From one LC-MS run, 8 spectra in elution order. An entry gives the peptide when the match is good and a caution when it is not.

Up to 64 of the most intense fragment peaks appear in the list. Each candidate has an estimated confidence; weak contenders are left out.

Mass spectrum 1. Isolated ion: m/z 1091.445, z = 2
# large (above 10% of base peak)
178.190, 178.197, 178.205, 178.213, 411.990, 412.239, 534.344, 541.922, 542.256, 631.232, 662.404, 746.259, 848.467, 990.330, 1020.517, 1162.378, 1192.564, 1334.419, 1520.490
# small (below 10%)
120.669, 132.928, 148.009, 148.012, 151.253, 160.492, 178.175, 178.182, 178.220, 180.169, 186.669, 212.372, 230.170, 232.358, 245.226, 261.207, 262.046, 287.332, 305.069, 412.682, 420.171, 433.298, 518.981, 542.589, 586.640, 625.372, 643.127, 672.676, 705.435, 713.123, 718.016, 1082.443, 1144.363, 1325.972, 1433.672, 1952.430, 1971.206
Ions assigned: 662.404 (y5), 1162.378 (b10), 746.259 (b6), 990.330 (b8), 1020.517 (y9), 1192.564 (y11), 631.232 (b5), 848.467 (y7), 1520.490 (b14), 1334.419 (b12), 534.344 (y3), 433.298 (y2), 1082.443 (prec-H2O 2+), 230.170 (whole tag), 1144.363 (b10-H2O)
Putative peptide: ERDDDDEDGDGDADGATGK[TMT6plex] (prob. 0.90)
Mods: a TMT 6/10/11-plex tag on K19
Share of listed intensity explained: 31%
Protein's organism: Mus musculus

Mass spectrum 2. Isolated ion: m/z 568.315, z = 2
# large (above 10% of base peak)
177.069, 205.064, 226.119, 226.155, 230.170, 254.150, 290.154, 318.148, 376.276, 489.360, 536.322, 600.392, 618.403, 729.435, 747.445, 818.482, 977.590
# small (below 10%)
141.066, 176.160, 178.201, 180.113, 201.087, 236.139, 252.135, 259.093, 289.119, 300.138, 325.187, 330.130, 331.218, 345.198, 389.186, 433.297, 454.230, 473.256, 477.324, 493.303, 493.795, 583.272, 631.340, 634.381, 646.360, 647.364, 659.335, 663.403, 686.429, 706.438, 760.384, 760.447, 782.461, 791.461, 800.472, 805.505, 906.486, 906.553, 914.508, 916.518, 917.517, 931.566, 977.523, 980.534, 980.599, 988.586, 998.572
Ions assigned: 818.482 (y5), 376.276 (y1), 747.445 (y4), 318.148 (b3), 489.360 (y2), 618.403 (y3), 205.064 (b2), 230.170 (whole tag), 254.150 (b3-CH4SO), 290.154 (a3), 729.435 (y4-H2O), 600.392 (y3-H2O), 177.069 (a2), 931.566 (y6), 988.586 (y7), 201.087 (internal-AE), 141.066 (b2-CH4SO), 800.472 (y5-H2O), 300.138 (b3-H2O), 389.186 (b4), 325.187 (b4-CH4SO), 330.130 (internal-AEE), 454.230 (b5-CH4SO), 583.272 (b6-CH4SO), 259.093 (internal-EE)
Putative peptide: M[Oxidation]GLAEEIK[TMT6plex] (prob. 0.99)
Mods: oxidation on M1 and a TMT 6/10/11-plex tag on K8
Share of listed intensity explained: 78%
Protein's organism: Mus musculus

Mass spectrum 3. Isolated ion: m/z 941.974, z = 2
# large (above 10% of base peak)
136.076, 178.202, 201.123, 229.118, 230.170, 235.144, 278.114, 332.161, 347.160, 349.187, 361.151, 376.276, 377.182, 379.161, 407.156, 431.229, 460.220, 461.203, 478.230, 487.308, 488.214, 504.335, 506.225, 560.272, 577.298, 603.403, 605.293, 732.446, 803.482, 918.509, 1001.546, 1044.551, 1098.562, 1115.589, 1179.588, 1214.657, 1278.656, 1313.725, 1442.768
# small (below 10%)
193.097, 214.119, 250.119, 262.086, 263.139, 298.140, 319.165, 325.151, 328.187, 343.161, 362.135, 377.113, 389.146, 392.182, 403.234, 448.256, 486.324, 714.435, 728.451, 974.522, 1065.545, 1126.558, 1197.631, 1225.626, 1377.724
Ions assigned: 1115.589 (y8-CH4SO), 136.076 (imm Y), 504.335 (y2), 1214.657 (y9-CH4SO), 803.482 (y5), 603.403 (y3), 376.276 (y1), 278.114 (b3), 918.509 (y6), 732.446 (y4), 1001.546 (y7-CH4SO), 230.170 (whole tag), 506.225 (b5), 349.187 (a4), 377.182 (b4), 229.118 (internal-VE), 478.230 (a5), 1313.725 (y10-CH4SO), 1179.588 (y8), 460.220 (internal-VVNM[Oxidation]), 487.308 (y2-NH3), 1278.656 (y9), 235.144 (internal-YV-CO), 1442.768 (y11-CH4SO), 577.298 (a6), 488.214 (b5-H2O), 605.293 (b6), 201.123 (internal-VE-CO), 361.151 (internal-VNM[Oxidation]), 1065.545 (y7), 714.435 (y4-H2O), 377.113 (internal-NM[Oxidation]D), 328.187 (internal-VEV), 214.119 (internal-VN), 392.182 (internal-YVE), 263.139 (internal-YV), 486.324 (y2-H2O), 262.086 (internal-NM[Oxidation]), 1377.724 (y10), 250.119 (a3)
Putative peptide: GGYVEVVNM[Oxidation]DAEVQK[TMT6plex] (prob. 0.99)
Mods: oxidation on M9 and a TMT 6/10/11-plex tag on K15
Share of listed intensity explained: 83%
Protein's organism: Mus musculus

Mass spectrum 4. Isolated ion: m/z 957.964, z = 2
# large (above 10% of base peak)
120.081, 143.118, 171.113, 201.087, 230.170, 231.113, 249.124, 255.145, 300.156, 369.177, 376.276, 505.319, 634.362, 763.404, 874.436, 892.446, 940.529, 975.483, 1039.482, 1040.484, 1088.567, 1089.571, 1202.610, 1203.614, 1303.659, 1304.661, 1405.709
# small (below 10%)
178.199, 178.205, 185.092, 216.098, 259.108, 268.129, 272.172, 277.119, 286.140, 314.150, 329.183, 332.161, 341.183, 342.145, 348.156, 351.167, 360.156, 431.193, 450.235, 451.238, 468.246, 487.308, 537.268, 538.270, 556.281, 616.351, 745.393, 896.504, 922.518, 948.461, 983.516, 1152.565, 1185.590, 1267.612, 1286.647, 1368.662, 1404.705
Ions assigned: 975.483 (y6-CH4SO), 376.276 (y1), 892.446 (y5), 171.113 (b2), 763.404 (y4), 634.362 (y3), 505.319 (y2), 1089.571 (y7-CH4SO 13C), 230.170 (whole tag), 300.156 (b3), 1088.567 (y7-CH4SO), 1202.610 (y8-CH4SO), 1040.484 (y6 13C), 874.436 (y5-H2O), 143.118 (a2), 1303.659 (y9-CH4SO), 120.081 (imm F), 1039.482 (y6), 745.393 (y4-H2O), 1404.705 (y10-CH4SO), 616.351 (y3-H2O), 348.156 (internal-AEF), 487.308 (y2-H2O), 1152.565 (y7), 329.183 (internal-TNL)
Putative peptide: VAEFTTNLM[Oxidation]EEEEK[TMT6plex] (prob. 0.99)
Mods: oxidation on M9 and a TMT 6/10/11-plex tag on K14
Share of listed intensity explained: 55%
Protein's organism: Mus musculus

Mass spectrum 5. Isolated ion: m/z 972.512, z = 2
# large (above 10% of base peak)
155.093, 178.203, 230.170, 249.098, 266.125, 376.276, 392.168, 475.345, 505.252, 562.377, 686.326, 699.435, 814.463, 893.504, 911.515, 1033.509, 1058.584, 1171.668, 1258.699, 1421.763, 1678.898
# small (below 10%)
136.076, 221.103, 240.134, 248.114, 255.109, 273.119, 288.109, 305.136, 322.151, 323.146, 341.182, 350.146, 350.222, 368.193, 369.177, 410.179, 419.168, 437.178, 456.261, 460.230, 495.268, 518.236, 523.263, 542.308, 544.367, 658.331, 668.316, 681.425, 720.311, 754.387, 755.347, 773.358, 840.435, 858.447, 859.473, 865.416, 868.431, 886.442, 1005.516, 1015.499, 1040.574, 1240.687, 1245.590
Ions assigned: 911.515 (y6), 699.435 (y4), 376.276 (y1), 266.125 (b2), 562.377 (y3), 1058.584 (y7), 230.170 (whole tag), 249.098 (b2-NH3), 475.345 (y2), 1258.699 (y9), 505.252 (b5-H2O), 686.326 (b6), 1421.763 (y10), 392.168 (b4-H2O), 1033.509 (b9), 893.504 (y6-H2O), 814.463 (y5), 1171.668 (y8), 1678.898 (y13), 495.268 (a5), 755.347 (b7-H2O), 248.114 (b2-H2O), 305.136 (b3-H2O), 886.442 (b8), 858.447 (a8), 410.179 (b4), 868.431 (b8-H2O), 773.358 (b7), 681.425 (y4-H2O), 523.263 (b5), 658.331 (a6), 1005.516 (a9), 437.178 (internal-PDHS), 323.146 (b3), 350.146 (internal-PDH), 1240.687 (y9-H2O), 273.119 (internal-QGS), 255.109 (internal-QGS-H2O), 136.076 (imm Y), 1015.499 (b9-H2O), 1040.574 (y7-H2O), 1245.590 (b11), 544.367 (y3-H2O), 668.316 (b6-H2O)
Putative peptide: HQGSLYSLFPDHSVK[TMT6plex] (prob. 0.99)
Mods: a TMT 6/10/11-plex tag on K15
Share of listed intensity explained: 84%
Protein's organism: Mus musculus

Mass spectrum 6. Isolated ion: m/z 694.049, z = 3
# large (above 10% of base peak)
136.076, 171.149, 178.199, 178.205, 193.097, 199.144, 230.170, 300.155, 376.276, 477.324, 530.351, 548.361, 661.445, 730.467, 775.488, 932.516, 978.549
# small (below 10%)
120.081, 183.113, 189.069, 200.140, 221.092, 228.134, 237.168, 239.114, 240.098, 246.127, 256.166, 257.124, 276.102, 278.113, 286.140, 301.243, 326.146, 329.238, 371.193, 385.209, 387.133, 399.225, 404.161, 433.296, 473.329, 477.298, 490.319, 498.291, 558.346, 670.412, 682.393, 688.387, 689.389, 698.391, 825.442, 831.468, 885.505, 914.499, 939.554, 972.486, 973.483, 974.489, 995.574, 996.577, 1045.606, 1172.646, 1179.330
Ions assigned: 548.361 (y3), 477.324 (y2), 376.276 (y1), 171.149 (a2), 230.170 (whole tag), 136.076 (imm Y), 661.445 (y4), 199.144 (b2), 300.155 (internal-GEL), 193.097 (internal-GY-CO), 775.488 (y5), 530.351 (y3-H2O), 978.549 (y7-NH3), 385.209 (b4), 996.577 (y7 13C), 286.140 (internal-VGE), 228.134 (internal-NL), 256.166 (b3), 399.225 (internal-VGEL), 825.442 (b8), 371.193 (internal-GELA), 995.574 (y7), 974.489 (b9 13C2), 276.102 (internal-QM[Oxidation]), 973.483 (b9 13C), 972.486 (b9), 257.124 (internal-QQ), 200.140 (internal-NL-CO), 498.291 (b5), 221.092 (internal-GY), 278.113 (internal-YN), 404.161 (internal-QQM[Oxidation])
Putative peptide: VVGELAQQM[Oxidation]IGYNLATK[TMT6plex] (prob. 0.99)
Mods: oxidation on M9 and a TMT 6/10/11-plex tag on K17
Share of listed intensity explained: 69%
Protein's organism: Mus musculus

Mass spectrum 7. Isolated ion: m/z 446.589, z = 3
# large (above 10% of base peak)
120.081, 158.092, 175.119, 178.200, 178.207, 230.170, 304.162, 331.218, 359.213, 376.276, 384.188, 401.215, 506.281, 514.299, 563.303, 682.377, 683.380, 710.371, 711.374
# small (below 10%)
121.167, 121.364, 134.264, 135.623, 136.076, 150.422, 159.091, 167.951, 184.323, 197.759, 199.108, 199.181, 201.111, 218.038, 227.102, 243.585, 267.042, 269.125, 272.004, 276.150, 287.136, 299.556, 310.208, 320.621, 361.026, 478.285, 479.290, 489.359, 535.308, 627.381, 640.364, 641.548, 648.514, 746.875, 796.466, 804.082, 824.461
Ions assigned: 401.215 (y3), 563.303 (b3), 683.380 (a4 13C), 711.374 (b4 13C), 175.119 (y1), 120.081 (imm F), 710.371 (b4), 682.377 (a4), 359.213 (b1), 514.299 (y4), 230.170 (whole tag), 506.281 (b2), 384.188 (y3-NH3), 331.218 (a1), 158.092 (y1-NH3), 304.162 (y2), 227.102 (internal-PE), 199.108 (internal-PE-CO), 535.308 (a3), 201.111 (y3 2+), 478.285 (a2), 627.381 (y5), 287.136 (y2-NH3)
Putative peptide: [TMT6plex]-EFGFIIPER with an M+1 precursor (prob. 0.99)
Mods: a TMT 6/10/11-plex tag on the N-terminus
Share of listed intensity explained: 71%
Protein's organism: Mus musculus

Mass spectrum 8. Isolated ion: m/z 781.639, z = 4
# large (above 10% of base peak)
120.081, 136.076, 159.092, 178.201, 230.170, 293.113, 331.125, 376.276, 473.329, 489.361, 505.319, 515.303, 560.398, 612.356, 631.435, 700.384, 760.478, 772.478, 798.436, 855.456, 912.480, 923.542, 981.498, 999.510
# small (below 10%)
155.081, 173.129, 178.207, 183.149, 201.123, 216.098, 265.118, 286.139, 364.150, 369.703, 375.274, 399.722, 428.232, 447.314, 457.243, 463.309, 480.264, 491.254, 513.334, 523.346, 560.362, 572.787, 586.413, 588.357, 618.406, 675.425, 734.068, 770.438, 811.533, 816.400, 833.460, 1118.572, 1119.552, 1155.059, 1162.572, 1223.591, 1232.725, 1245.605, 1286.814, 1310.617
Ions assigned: 376.276 (y1), 515.303 (b3), 136.076 (imm Y), 489.361 (y2), 230.170 (whole tag), 560.398 (y3), 631.435 (y4), 999.510 (b8), 159.092 (imm W), 981.498 (b8-H2O), 612.356 (b4), 760.478 (y5), 923.542 (y6), 798.436 (b5), 293.113 (internal-YE), 331.125 (internal-TND), 912.480 (b7), 855.456 (b6), 1162.572 (b9), 201.123 (internal-SL), 173.129 (internal-SL-CO), 216.098 (internal-TN), 770.438 (a5), 364.150 (internal-YEA), 265.118 (internal-YE-CO)
Putative peptide: [TMT6plex]-VADPWGGSYMM[Oxidation]ESLTNDVYEAALK[TMT6plex] with an M+2 precursor (prob. 0.50); [TMT6plex]-VADPWGGSYM[Oxidation]MESLTNDVYEAALK[TMT6plex] with an M+2 precursor (prob. 0.50)
Protein's organism: Mus musculus

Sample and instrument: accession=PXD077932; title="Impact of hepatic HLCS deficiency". The specimen is from Mus musculus. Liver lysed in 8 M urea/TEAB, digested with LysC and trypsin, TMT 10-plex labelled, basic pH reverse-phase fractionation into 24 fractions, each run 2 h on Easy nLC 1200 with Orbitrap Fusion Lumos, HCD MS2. The sample: run type: fraction series; material: liver; genotype: Hlcs floxed; time: 24 h fasted; tmt mix: eGFP-injected control and iCre-injected Hlcs liver knockout; fraction: 4. The proteins underwent trypsin digestion. Precursors were fragmented using HCD; instrument: Orbitrap Fusion Lumos.